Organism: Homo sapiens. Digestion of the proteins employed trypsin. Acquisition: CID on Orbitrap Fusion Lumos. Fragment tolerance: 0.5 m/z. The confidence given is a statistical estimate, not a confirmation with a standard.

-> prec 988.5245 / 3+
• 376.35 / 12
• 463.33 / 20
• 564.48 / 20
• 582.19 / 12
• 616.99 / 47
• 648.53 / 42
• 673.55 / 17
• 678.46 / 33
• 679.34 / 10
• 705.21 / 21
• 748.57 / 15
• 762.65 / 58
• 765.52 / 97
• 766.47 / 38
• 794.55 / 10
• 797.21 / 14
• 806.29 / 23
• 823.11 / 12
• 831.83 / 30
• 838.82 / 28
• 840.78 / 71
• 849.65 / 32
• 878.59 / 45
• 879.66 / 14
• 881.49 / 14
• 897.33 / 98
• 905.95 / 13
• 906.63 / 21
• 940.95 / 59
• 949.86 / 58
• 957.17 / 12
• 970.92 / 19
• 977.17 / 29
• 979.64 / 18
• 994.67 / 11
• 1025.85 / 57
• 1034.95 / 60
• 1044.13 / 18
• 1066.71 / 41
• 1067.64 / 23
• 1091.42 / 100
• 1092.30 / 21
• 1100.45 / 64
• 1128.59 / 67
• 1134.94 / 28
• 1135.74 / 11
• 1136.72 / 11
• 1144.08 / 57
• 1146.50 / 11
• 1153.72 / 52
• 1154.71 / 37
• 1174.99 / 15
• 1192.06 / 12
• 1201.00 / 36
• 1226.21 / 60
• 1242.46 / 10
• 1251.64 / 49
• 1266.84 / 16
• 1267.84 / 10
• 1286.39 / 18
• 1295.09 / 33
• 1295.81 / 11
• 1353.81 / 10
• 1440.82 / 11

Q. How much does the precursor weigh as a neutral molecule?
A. (m/z − 1.00728) × 3 = 2962.552 Da.

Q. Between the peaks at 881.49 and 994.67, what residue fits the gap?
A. Peak-to-peak difference 113.18; matches leucine or isoleucine (L/I), residue mass 113.08.

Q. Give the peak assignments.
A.
y1 +K[+229.1629] 376.35
y2 +S 463.33
y3 +T 564.48
y4 +N 678.46
y5 +S 765.52
y6 +L 878.59
y7 +T 979.64
y8 +S 1066.71
y9 +S 1153.72
y10 +L 1266.84
y11 +S 1353.81
y12 +S 1440.82
b5 794.55
b6 +S 881.49
b7 +I 994.67
b10 +SVD 1295.81
b10(2+) 648.53
b11(2+) +L 705.21
b12(2+) +D 762.65
b13(2+) +S 806.29
b14(2+) +S 849.65
b15(2+) +L 905.95
b16(2+) +S 949.86
b19(2+) +STL 1100.45
b20(2+) +S 1144.08
b21(2+) +N 1201.00
b23(2+) +TS 1295.09
y5-NH3 748.57
b13-H2O(2+) 797.21
y4 13C 679.34
y5 13C 766.47
y6 13C 879.66
y8 13C 1067.64
y9 13C 1154.71
y10 13C 1267.84

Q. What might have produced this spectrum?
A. [+229.1629]-GLQEHSISVDLDSSLSSTLSNTSK[+229.1629]
ID confidence: 99%

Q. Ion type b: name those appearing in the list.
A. b5, b6, b7, b10, b11, b12, b13, b14, b15, b16, b19, b20, b21 and b23.

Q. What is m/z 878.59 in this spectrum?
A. Peak at m/z 878.59, assigned y6: the last 6 residues (LSNTSK), charge 1+.

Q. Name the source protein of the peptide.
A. TBC1 domain family member 1 (TBC1D1, Q86TI0), residues 520 to 543.

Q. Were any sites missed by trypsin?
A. None.